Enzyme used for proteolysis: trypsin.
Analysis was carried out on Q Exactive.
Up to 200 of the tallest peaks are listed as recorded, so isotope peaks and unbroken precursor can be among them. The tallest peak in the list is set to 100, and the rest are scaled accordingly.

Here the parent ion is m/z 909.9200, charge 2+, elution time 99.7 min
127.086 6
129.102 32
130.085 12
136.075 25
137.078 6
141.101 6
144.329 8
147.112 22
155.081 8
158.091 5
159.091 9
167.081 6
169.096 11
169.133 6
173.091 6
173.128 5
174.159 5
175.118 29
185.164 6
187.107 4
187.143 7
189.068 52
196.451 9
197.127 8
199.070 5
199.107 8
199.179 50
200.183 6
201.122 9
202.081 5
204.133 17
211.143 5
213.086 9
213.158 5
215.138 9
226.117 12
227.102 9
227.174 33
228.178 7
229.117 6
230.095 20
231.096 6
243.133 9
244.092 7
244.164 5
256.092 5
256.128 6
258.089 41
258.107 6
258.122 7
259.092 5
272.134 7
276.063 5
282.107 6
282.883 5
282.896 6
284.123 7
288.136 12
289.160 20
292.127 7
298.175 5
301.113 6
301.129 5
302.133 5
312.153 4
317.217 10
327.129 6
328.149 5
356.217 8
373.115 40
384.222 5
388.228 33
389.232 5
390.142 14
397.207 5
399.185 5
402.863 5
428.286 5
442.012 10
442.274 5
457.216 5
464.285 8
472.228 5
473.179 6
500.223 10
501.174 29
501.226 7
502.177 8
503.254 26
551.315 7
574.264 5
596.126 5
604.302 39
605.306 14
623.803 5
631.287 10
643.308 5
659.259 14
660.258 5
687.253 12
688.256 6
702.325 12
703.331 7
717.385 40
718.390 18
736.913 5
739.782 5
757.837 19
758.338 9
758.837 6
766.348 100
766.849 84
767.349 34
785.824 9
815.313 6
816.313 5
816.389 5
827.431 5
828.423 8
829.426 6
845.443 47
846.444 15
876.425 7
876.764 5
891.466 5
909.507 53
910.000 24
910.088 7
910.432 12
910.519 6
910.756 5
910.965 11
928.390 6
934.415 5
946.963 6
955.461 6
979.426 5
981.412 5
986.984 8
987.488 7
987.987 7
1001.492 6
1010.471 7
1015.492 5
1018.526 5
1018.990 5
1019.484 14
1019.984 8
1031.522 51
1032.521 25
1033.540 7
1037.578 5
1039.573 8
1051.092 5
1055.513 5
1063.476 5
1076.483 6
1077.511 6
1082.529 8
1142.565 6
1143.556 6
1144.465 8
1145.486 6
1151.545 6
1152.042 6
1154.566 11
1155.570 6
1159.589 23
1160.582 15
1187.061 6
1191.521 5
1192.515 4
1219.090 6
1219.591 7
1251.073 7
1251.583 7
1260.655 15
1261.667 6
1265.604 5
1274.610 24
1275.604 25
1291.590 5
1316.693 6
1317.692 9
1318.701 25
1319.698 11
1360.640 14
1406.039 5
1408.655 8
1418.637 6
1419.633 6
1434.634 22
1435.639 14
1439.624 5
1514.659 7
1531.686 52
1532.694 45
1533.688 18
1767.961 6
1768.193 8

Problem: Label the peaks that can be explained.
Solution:
  175.118 y_1 +R
  289.160 y_2 +N
  388.228 y_3 +V
  503.254 y_4 +D
  604.302 y_5 +T
  717.385 y_6 +L
  845.443 y_7 +Q
  1031.522 y_8 +W
  1159.589 y_9 +Q
  1274.610 y_10 +D
  1434.634 y_11 +C(cam)
  1531.686 y_12 +P
  766.348 y_12^2+
  189.068 b_2 +MG
  288.136 b_3 +V
  158.091 y_1-NH3
  272.134 y_2-NH3
  827.431 y_7-H2O
  828.423 y_7-NH3
  1514.659 y_12-NH3
  757.837 y_12-NH3^2+
  169.133 internal-VP-CO
  187.143 internal-LT-CO
  197.127 internal-VP
  215.138 internal-LT
  230.095 internal-PC(cam)-CO
  244.092 internal-DQ
  258.089 internal-PC(cam)
  276.063 internal-C(cam)D
  373.115 internal-PC(cam)D
  501.174 internal-PC(cam)DQ
  687.253 internal-PC(cam)DQW
  815.313 internal-PC(cam)DQWQ
  159.091 Imm-W
  231.096 internal-PC(cam)-CO isotope
  259.092 internal-PC(cam) isotope
  389.232 y_3 isotope
  502.177 internal-PC(cam)DQ isotope
  605.306 y_5 isotope
  688.256 internal-PC(cam)DQW isotope
  718.390 y_6 isotope
  758.338 y_12-NH3^2+ isotope
  758.837 y_12-NH3^2+ 2nd isotope
  766.849 y_12^2+ isotope
  767.349 y_12^2+ 2nd isotope
  816.313 internal-PC(cam)DQWQ isotope
  829.426 y_7-NH3 isotope
  846.444 y_7 isotope
  1032.521 y_8 isotope
  1160.582 y_9 isotope
  1275.604 y_10 isotope
  1435.639 y_11 isotope
  1532.694 y_12 isotope
  1533.688 y_12 2nd isotope

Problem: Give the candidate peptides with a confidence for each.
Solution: MGVPC(cam)DQWQLTDVNR
ID confidence: high